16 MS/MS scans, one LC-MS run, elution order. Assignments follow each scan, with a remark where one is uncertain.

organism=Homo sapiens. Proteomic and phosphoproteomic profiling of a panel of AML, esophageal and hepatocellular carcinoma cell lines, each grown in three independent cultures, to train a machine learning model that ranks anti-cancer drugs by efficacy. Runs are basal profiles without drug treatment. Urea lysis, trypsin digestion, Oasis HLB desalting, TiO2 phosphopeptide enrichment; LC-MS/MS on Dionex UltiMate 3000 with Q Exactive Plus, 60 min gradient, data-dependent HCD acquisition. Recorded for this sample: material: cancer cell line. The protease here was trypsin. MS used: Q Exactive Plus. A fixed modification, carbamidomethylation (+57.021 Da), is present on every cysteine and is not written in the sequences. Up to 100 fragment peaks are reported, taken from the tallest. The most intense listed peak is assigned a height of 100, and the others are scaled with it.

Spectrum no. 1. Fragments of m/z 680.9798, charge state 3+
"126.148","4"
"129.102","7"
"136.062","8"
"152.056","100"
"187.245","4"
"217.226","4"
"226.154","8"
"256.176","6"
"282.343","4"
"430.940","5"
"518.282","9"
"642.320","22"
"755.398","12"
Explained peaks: 518.282: y4 | 256.176: b2 +VR | 642.320: b6 | 755.398: b7 +L | 129.102: y1-H2O
Possible identities:
#1 VRPSSDLNNSTGQS(ph)PHHK: 0.40
#2 VRPSSDLNNS(ph)TGQSPHHK: 0.10
#3 VRPSSDLNNST(ph)GQSPHHK: 0.05

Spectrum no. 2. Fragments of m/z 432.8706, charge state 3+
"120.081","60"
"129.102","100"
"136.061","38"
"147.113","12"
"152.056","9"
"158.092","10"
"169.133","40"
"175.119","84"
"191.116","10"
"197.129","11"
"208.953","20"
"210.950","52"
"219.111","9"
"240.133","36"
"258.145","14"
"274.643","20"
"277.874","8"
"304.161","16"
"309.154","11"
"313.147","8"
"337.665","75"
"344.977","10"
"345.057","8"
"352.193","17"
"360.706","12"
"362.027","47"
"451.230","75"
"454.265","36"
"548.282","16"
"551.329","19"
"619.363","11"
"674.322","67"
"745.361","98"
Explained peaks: 175.119: y1 +R | 304.161: y2 +E | 451.230: y3 +F | 548.282: y4 +P | 274.643: y4++ | 258.145: b2 +KE | 454.265: b4 +PV | 158.092: y1-NH3 | 309.154: y5-H3PO4++ | 674.322: y6-H3PO4 | 337.665: y6-H3PO4++ | 745.361: y7-H3PO4 | 240.133: b2-H2O | 169.133: int(PV-CO) | 197.129: int(PV) | 120.081: imm F
Possible identities:
#1 KEPVAGS(ph)PFER: 0.99
Molecular formula: C54H86N15O20P; Theoretical neutral mass: 1295.5911 Da; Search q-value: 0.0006; Species: Homo sapiens; Residues the ladder does not order: K1-E2, P3-V4, A5-S7

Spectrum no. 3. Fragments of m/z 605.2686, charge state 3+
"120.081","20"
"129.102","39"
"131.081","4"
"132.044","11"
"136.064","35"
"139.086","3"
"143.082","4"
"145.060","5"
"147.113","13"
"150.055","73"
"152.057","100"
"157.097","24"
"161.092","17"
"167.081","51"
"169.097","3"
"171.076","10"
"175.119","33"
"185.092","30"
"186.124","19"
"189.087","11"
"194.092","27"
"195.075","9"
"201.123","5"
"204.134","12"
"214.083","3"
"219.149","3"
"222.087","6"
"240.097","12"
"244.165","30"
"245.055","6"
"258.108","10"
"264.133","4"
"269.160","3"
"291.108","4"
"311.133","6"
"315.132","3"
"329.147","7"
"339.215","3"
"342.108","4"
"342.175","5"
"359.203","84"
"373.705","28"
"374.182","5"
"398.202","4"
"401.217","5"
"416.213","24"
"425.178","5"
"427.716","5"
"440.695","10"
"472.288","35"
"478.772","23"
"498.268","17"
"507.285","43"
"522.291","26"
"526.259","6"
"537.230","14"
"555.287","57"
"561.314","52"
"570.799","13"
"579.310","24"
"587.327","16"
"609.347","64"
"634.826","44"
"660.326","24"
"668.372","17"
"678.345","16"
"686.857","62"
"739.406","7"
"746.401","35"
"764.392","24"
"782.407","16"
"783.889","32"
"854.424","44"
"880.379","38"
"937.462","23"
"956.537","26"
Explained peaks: 147.113: y1 +K | 131.081: y2++ +N | 746.401: y7 | 373.705: y7++ | 956.537: y9 +PL | 478.772: y9++ | 522.291: y10++ +S | 129.102: y1-H2O
Possible identities:
#1 T(ph)LS(ph)DPPSPLPHGPPNK: 0.70
#2 T(ph)LSDPPS(ph)PLPHGPPNK: 0.10
Species: Homo sapiens

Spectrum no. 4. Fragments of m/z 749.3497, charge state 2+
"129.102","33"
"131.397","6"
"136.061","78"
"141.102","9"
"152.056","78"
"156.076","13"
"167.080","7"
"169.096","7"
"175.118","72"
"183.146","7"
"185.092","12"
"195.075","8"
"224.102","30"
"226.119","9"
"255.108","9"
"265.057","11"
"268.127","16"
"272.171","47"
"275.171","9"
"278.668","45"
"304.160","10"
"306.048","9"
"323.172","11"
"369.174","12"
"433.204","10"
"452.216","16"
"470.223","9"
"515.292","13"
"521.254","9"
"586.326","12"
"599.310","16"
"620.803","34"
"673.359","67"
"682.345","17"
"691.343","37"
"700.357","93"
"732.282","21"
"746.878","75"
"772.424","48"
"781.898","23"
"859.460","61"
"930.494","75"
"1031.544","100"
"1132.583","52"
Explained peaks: 175.118: y1 +R | 272.171: y2 +P | 515.292: y5 +TAA | 586.326: y6 +A | 673.359: y7 +S | 772.424: y8 +V | 859.460: y9 +S | 930.494: y10 +A | 1031.544: y11 +T | 1132.583: y12 +T | 265.057: b2 +S(ph)P | 167.080: b2-H3PO4 | 268.127: b3-H3PO4 | 369.174: b4-H3PO4 | 470.223: b5-H3PO4 | 700.357: p-H3PO4++ | 141.102: int(AP-CO) | 169.096: int(AP)
Possible identities:
#1 S(ph)PTTTASVSATAAPR: 0.90
#2 SPT(ph)TTASVSATAAPR: 0.05
Molecular formula: C58H101N18O26P; Theoretical neutral mass: 1496.6872 Da; Species: Homo sapiens; Residues the ladder does not order: S1-P2, T11-A13

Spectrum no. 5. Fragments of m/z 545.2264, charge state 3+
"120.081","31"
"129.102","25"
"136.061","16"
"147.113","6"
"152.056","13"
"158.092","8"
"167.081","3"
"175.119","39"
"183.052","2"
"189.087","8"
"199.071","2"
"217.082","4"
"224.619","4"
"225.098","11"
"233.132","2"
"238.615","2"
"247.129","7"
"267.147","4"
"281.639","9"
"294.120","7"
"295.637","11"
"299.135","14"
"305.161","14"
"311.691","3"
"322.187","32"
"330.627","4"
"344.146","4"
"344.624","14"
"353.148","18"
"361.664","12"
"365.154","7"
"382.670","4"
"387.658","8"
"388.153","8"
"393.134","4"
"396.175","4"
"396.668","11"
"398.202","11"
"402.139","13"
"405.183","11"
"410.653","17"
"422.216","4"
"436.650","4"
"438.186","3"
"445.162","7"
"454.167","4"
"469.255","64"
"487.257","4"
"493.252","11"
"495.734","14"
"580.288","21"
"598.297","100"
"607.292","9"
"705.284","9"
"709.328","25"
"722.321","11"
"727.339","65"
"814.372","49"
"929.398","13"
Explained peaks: 175.119: y1 +R | 322.187: y2 +F | 469.255: y3 +F | 598.297: y4 +E | 727.339: y5 +E | 814.372: y6 +S | 929.398: y7 +D | 217.082: b3++ +KS(ph)H | 410.653: b7++ | 454.167: b8++ +S | 158.092: y1-NH3 | 305.161: y2-NH3 | 580.288: y4-H2O | 709.328: y5-H2O | 422.216: b4-H3PO4 | 493.252: b5-H3PO4 | 247.129: b5-H3PO4++ | 607.292: b6-H3PO4 | 344.624: b6-NH3++ | 722.321: b7-H3PO4 | 361.664: b7-H3PO4++ | 402.139: b7-NH3++ | 405.183: b8-H3PO4++ | 445.162: b8-H2O++ | 225.098: int(HS) | 120.081: imm F
Possible identities:
#1 KS(ph)HSANDSEEFFR: 0.65
#2 KSHS(ph)ANDSEEFFR: 0.35
Species: Homo sapiens

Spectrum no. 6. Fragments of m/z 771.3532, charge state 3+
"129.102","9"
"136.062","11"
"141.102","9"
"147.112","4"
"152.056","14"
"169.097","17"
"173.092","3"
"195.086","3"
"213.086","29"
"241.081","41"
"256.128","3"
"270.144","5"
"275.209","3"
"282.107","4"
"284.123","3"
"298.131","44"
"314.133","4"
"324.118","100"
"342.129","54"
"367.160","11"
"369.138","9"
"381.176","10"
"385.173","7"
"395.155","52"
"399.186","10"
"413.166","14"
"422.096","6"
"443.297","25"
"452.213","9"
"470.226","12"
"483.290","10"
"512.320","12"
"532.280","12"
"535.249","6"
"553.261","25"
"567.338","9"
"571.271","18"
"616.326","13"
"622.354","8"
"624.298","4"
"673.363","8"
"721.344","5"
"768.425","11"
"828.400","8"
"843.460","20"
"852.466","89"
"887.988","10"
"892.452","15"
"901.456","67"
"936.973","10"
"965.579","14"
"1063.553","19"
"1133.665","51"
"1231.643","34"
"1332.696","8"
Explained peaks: 147.112: y1 +K | 275.209: y2 +K | 443.297: y4 +PA | 1063.553: y9 | 532.280: y9++ | 1231.643: y11 +PA | 616.326: y11++ | 1332.696: y12 +T | 901.456: y17++ | 936.973: y18++ +A | 129.102: y1-H2O | 512.320: y5-H3PO4 | 965.579: y9-H3PO4 | 483.290: y9-H3PO4++ | 1133.665: y11-H3PO4 | 567.338: y11-H3PO4++ | 768.425: y15-H3PO4++ | 852.466: y17-H3PO4++ | 892.452: y17-H2O++ | 887.988: y18-H3PO4++ | 241.081: b2-H3PO4 | 342.129: b3-H3PO4 | 422.096: b3-H2O | 413.166: b4-H3PO4 | 141.102: int(AP-CO) | 169.097: int(AP) | 173.092: int(TA) | 270.144: int(TAP) | 399.186: int(ETAP) | 470.226: int(PAETA) | 571.271: int(PAETAT) | 622.354: int(PAPVEK)
Possible identities:
#1 (ac)-S(ph)ETAPAETATPAPVEKS(ph)PAKK: 0.95
Molecular formula: C93H156N24O40P2; Theoretical neutral mass: 2311.0386 Da; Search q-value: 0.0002; Species: Homo sapiens; Residues the ladder does not order: S1-T3, P5-A9, P11-A12, P13-S17, P18-A19

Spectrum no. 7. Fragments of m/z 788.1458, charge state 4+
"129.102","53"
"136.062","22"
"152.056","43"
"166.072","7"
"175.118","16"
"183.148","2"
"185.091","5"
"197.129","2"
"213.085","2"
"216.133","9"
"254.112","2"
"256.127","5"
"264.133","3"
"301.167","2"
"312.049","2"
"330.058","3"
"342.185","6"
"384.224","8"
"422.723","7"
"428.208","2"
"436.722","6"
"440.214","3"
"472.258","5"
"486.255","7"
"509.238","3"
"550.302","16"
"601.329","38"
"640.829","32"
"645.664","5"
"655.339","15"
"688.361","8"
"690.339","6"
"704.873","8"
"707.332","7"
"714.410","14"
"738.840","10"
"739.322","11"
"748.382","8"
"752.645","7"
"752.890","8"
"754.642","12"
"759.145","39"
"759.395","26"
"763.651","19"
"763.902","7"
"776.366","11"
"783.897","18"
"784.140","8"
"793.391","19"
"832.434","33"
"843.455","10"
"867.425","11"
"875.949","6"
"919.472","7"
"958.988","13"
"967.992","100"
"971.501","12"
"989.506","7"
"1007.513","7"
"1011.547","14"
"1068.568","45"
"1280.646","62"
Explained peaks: 175.118: y1 +R | 601.329: y5 | 301.167: y5++ | 714.410: y6 +L | 843.455: y7 +E | 1011.547: y9 +PA | 1068.568: y10 +G | 1280.646: y12 +PD | 640.829: y12++ | 704.873: y13++ +K | 748.382: y14++ +S | 832.434: y16++ +PA | 875.949: y17++ +S | 919.472: y18++ +S | 967.992: y19++ +P | 645.664: y19+++ | 688.361: y20+++ +K | 342.185: b3 +QGR | 958.988: y19-H2O++ | 793.391: b8-H3PO4 | 989.506: b10-H3PO4 | 763.651: p-H3PO4++++ | 185.091: int(SP) | 197.129: int(PV) | 213.085: int(PD) | 216.133: int(SK) | 256.127: int(SPA) | 384.224: int(PASK) | 440.214: int(PSSPA) | 763.902: p-H3PO4++++ M+1
Possible identities:
#1 QGRPS(ph)PTSPVKPSSPASKPDGPAELPLTDR: 0.45
#2 QGRPSPTS(ph)PVKPSSPASKPDGPAELPLTDR: 0.45
#3 QGRPSPT(ph)SPVKPSSPASKPDGPAELPLTDR: 0.10
Species: Homo sapiens

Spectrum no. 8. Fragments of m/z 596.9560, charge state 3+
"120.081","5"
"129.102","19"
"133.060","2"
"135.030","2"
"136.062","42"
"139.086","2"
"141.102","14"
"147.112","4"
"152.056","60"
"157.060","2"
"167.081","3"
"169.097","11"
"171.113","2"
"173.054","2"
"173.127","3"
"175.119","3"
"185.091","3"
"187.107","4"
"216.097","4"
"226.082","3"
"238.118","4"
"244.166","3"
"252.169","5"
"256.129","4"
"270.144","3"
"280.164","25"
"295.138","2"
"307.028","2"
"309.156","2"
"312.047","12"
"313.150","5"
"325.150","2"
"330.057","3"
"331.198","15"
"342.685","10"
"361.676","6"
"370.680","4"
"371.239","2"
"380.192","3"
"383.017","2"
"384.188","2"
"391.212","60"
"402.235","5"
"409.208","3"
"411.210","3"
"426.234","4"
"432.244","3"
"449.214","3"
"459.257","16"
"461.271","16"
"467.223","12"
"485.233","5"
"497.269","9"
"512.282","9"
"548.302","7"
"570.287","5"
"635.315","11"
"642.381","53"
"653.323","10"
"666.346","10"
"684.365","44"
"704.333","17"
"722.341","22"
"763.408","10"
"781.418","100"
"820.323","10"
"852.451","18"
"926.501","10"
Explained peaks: 147.112: y1 +K | 402.235: y4 +PGT | 459.257: y5 +G | 684.365: y7 +PQ | 342.685: y7++ | 781.418: y8 +P | 391.212: y8++ | 852.451: y9 +A | 129.102: y1-H2O | 570.287: y6-NH3 | 763.408: y8-H2O | 157.060: b2-H2O | 270.144: b3-H2O | 485.233: b5-H3PO4 | 653.323: b7-H3PO4 | 820.323: b8-H2O | 238.118: int(PAS-H2O) | 256.129: int(PAS) | 313.150: int(GPGT) | 380.192: int(PPQG) | 426.234: int(PASVA)
Possible identities:
#1 SSLQS(ph)PASVAPPQGPGTK: 0.65
#2 SS(ph)LQSPASVAPPQGPGTK: 0.10
#3 S(ph)SLQSPASVAPPQGPGTK: 0.10
Species: Homo sapiens

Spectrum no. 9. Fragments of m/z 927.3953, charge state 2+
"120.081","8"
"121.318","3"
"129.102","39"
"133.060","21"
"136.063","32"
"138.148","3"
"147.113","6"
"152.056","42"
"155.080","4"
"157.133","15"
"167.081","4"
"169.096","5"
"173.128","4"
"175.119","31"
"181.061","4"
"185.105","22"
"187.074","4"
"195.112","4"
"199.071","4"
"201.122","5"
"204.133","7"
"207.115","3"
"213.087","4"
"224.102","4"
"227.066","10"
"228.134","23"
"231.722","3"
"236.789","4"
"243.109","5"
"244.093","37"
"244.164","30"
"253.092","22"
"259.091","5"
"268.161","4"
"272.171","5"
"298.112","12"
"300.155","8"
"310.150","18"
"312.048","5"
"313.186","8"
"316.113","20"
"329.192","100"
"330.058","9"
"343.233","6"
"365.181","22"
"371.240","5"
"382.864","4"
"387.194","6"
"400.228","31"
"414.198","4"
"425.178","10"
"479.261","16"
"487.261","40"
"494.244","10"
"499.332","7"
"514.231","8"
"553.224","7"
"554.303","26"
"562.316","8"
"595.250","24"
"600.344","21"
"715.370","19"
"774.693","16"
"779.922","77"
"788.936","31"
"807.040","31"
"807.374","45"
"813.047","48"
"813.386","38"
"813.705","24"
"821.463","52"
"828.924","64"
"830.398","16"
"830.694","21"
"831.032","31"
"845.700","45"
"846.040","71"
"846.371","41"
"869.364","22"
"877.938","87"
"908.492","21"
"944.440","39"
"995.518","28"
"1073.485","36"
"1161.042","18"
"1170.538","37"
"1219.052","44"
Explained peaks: 175.119: y1 +R | 329.192: y3 +PG | 400.228: y4 +A | 487.261: y5 +S | 600.344: y6 +L | 715.370: y7 +D | 830.398: y8 +D | 944.440: y9 +N | 1073.485: y10 +E | 300.155: b3 +ALD | 157.133: a2
Possible identities:
#1 ALDSNS(ph)LENDDLSAPGR: 0.80
#2 ALDS(ph)NSLENDDLSAPGR: 0.20
Species: Homo sapiens

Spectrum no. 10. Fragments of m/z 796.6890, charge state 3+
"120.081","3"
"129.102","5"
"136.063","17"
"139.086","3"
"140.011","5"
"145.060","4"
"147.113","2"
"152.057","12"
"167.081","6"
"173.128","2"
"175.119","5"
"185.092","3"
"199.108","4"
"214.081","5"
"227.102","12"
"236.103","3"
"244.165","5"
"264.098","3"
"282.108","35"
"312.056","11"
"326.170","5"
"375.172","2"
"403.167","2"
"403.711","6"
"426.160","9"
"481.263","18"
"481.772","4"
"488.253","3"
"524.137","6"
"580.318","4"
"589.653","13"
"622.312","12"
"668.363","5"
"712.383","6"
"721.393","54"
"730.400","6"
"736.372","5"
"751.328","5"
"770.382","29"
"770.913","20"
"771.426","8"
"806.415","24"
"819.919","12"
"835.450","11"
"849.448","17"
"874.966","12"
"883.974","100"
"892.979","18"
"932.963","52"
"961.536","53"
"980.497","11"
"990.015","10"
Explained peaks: 175.119: y1 +R | 668.363: y5 | 961.536: y8 +PPV | 770.382: y13++ | 819.919: y14++ +V | 932.963: y16++ +PE | 145.060: b2 +SG | 312.056: b3 +S(ph) | 524.137: b5 +PD | 326.170: y5-NH3++ | 721.393: y13-H3PO4++ | 835.450: y15-H3PO4++ | 883.974: y16-H3PO4++ | 990.015: y18-H3PO4++ | 214.081: b3-H3PO4 | 426.160: b5-H3PO4 | 751.328: b8-H3PO4 | 167.081: int(PS-H2O) | 185.092: int(PS) | 199.108: int(PE-CO) | 227.102: int(PE)
Possible identities:
#1 SGS(ph)PDPEVPSRAS(ph)PPVWHAVR: 0.70
#2 SGS(ph)PDPEVPS(ph)RASPPVWHAVR: 0.15
Species: Homo sapiens

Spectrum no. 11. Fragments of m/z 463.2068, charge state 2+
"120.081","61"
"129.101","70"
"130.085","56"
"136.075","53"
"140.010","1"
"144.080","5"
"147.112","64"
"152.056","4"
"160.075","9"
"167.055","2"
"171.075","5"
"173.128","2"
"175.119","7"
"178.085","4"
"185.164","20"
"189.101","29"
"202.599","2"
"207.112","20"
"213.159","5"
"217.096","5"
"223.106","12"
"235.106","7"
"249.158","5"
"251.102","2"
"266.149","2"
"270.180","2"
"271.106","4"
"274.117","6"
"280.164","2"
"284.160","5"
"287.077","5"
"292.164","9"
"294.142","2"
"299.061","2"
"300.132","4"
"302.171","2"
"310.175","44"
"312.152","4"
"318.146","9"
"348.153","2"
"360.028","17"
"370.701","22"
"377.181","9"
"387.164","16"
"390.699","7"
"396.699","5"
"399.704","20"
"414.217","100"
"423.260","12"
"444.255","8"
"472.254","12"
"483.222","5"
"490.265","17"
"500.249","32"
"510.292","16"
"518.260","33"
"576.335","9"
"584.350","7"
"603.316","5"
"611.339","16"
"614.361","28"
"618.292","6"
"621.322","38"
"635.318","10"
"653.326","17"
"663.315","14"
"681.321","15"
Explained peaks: 147.112: y1 +K | 310.175: y2 +Y | 423.260: y3 +L | 510.292: y4 +S | 611.339: y5 +T | 129.101: y1-H2O | 130.085: y1-NH3 | 292.164: y2-H2O | 370.701: y6-H2O++ | 217.096: b2-H3PO4 | 318.146: b3-H3PO4 | 518.260: b5-H3PO4 | 681.321: b6-H3PO4 | 140.010: a1 | 287.077: a2 | 414.217: p-H3PO4++ | 284.160: int(TSL-H2O) | 302.171: int(TSL) | 120.081: imm F | 136.075: imm Y
Possible identities:
#1 S(ph)FTSLYK: 0.99
Molecular formula: C40H61N8O15P; Theoretical neutral mass: 924.3994 Da; Species: Homo sapiens; Residues the ladder does not order: S1-F2

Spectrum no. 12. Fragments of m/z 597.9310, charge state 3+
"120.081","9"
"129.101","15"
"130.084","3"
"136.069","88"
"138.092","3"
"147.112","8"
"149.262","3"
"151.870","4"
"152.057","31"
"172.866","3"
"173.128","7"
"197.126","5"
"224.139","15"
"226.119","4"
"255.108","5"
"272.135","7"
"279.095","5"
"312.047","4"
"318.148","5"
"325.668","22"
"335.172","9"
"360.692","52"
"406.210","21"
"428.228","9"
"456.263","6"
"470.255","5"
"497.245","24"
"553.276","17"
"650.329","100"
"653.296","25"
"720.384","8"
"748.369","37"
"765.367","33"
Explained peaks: 147.112: y1 +K | 335.172: y3 +GM | 406.210: y4 +A | 553.276: y5 +F | 650.329: y6 +P | 325.668: y6++ | 765.367: y7 +D | 272.135: b2 +DR | 497.245: b4 +PQ | 129.101: y1-H2O | 318.148: y3-NH3 | 255.108: b2-NH3 | 653.296: b6-H3PO4 | 226.119: int(PQ) | 279.095: int(YD) | 120.081: imm F
Possible identities:
#1 DRPQSS(ph)IYDPFAGMK: 0.50
#2 DRPQS(ph)SIYDPFAGMK: 0.35
#3 DRPQSSIY(ph)DPFAGMK: 0.10
Species: Homo sapiens

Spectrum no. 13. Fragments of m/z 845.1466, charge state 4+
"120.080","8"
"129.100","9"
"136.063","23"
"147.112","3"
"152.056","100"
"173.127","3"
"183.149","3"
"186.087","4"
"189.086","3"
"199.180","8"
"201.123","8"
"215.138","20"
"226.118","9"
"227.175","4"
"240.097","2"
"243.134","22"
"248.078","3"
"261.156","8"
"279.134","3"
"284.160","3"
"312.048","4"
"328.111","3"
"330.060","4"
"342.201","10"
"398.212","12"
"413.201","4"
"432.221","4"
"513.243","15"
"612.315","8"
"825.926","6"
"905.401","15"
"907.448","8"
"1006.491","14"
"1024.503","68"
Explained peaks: 147.112: y1 +K | 261.156: y2 +N | 398.212: y3 +H | 513.243: y4 +D | 612.315: y5 +V | 1024.503: y9 | 243.134: b2 +IE | 1006.491: y9-H2O | 905.401: y16-H3PO4++ | 413.201: b4-H2O | 215.138: a2 | 173.127: int(SI-CO) | 186.087: int(GQ) | 189.086: int(TS) | 199.180: int(II-CO) | 201.123: int(SI) | 226.118: int(QP) | 227.175: int(II) | 342.201: int(IID)
Possible identities:
#1 IETSIGQSTVIIDLTEDS(ph)NEQPDSLVDHNK: 0.40
#2 IETSIGQSTVIIDLT(ph)EDSNEQPDSLVDHNK: 0.25
#3 IETS(ph)IGQSTVIIDLTEDSNEQPDSLVDHNK: 0.05
#4 IETSIGQSTVIIDLTEDSNEQPDS(ph)LVDHNK: 0.05

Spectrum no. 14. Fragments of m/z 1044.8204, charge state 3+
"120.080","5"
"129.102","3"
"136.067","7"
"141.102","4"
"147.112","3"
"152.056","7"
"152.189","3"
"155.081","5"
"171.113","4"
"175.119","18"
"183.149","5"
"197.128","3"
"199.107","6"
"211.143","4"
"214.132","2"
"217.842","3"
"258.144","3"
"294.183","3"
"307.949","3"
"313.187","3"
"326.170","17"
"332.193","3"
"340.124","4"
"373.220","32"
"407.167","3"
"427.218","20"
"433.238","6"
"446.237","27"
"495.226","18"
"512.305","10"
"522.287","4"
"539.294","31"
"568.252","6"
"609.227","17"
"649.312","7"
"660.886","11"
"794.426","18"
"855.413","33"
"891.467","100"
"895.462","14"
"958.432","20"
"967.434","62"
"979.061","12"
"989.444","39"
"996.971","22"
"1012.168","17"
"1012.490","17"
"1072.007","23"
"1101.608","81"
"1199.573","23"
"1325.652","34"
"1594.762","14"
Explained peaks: 175.119: y1 +R | 373.220: y3 +PT | 989.444: y9 | 495.226: y9++ | 1199.573: y11 +PL | 199.107: b2 +TP | 427.218: b4 +LD | 895.462: b8 | 1325.652: b12 | 1594.762: b15 +PGD | 967.434: b18++ +HSD | 539.294: y5-H3PO4 | 794.426: y8-H3PO4 | 891.467: y9-H3PO4 | 446.237: y9-H3PO4++ | 1101.608: y11-H3PO4 | 855.413: y17-H3PO4++ | 996.971: y20-H3PO4++ | 294.183: b3-H2O | 522.287: b5-H2O | 958.432: b18-H2O++ | 171.113: a2 | 1012.168: p-H3PO4+++ | 155.081: int(GP) | 183.149: int(PL-CO) | 211.143: int(PL) | 326.170: int(PLD) | 340.124: int(DHS) | 407.167: int(PGDH) | 609.227: int(PGDHSD) | 120.080: imm F
Possible identities:
#1 TPLDLFAHFGPEPGDHSDPLPPSAPS(ph)PTR: 0.90
Molecular formula: C138H203N36O46P; Theoretical neutral mass: 3131.4390 Da; Species: Homo sapiens; Residues the ladder does not order: T1-P2, L3-D4, L5-H8, F9-E12, P13-D15, H16-D18, P19-L20, P21-S26, P27-T28

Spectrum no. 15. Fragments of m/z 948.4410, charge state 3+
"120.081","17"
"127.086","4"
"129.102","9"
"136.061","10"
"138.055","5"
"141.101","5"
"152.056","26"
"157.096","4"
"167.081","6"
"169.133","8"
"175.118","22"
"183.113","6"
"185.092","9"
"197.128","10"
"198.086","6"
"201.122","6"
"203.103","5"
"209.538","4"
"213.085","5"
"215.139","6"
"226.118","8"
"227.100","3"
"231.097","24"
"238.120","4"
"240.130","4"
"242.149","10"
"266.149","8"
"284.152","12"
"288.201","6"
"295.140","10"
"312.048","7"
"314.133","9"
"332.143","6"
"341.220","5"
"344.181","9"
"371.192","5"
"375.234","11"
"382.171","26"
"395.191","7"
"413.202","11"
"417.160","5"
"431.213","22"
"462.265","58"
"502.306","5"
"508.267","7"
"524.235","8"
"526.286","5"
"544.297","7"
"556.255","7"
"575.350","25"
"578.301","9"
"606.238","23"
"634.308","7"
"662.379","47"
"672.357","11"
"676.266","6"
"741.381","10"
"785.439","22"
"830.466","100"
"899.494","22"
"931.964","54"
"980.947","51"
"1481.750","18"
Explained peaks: 175.118: y1 +R | 288.201: y2 +L | 375.234: y3 +S | 462.265: y4 +S | 575.350: y5 +L | 662.379: y6 +S | 830.466: y8 +PA | 201.122: b2 +VT | 431.213: b4 +TE | 544.297: b5 +I | 672.357: b6 +Q | 785.439: b7 +L | 899.494: y9-H3PO4 | 1481.750: y14-H3PO4 | 741.381: y14-H3PO4++ | 980.947: y18-H3PO4++ | 183.113: b2-H2O | 413.202: b4-H2O | 526.286: b5-H2O | 157.096: int(PS-CO) | 167.081: int(PS-H2O) | 169.133: int(PV-CO) | 185.092: int(PS) | 197.128: int(PV) | 203.103: int(TT) | 213.085: int(TE-H2O) | 231.097: int(TE) | 242.149: int(IQ) | 314.133: int(TTE-H2O) | 332.143: int(TTE) | 344.181: int(TEI) | 371.192: int(EIQ) | 676.266: int(PSQS(ph)PV)
Possible identities:
#1 VTTEIQLPSQS(ph)PVEEQS(ph)PASLSSLR: 0.80
#2 VTTEIQLPS(ph)QSPVEEQS(ph)PASLSSLR: 0.15
Species: Homo sapiens

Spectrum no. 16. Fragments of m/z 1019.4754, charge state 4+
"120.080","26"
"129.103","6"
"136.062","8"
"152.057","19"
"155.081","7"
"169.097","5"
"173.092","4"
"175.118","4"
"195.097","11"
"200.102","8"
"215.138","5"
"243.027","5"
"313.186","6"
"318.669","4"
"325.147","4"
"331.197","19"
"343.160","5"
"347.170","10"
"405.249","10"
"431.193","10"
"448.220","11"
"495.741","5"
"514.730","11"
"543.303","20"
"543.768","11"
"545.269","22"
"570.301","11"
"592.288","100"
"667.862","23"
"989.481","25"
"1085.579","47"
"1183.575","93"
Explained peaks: 331.197: y3 +PSK | 989.481: y9 | 543.768: y10++ +P | 1183.575: y11 +P | 592.288: y11++ | 200.102: b2 +QA | 347.170: b3 +F | 448.220: b4 +T | 545.269: b5 +P | 129.103: y1-H2O | 313.186: y3-H2O | 1085.579: y11-H3PO4 | 543.303: y11-H3PO4++ | 431.193: b4-NH3 | 155.081: int(AT-H2O) | 169.097: int(PA) | 173.092: int(AT) | 120.080: imm F
Possible identities:
#1 QAFTPSSTMMEVFLQEKS(ph)PAVATSTAAPPPPSS(ph)PLPSK: 0.25
#2 QAFTPSS(ph)TMMEVFLQEKSPAVATSTAAPPPPSS(ph)PLPSK: 0.05
#3 QAFTPS(ph)STMMEVFLQEKSPAVATSTAAPPPPSS(ph)PLPSK: 0.05
#4 QAFTPSSTMMEVFLQEKSPAVATS(ph)TAAPPPPSS(ph)PLPSK: 0.05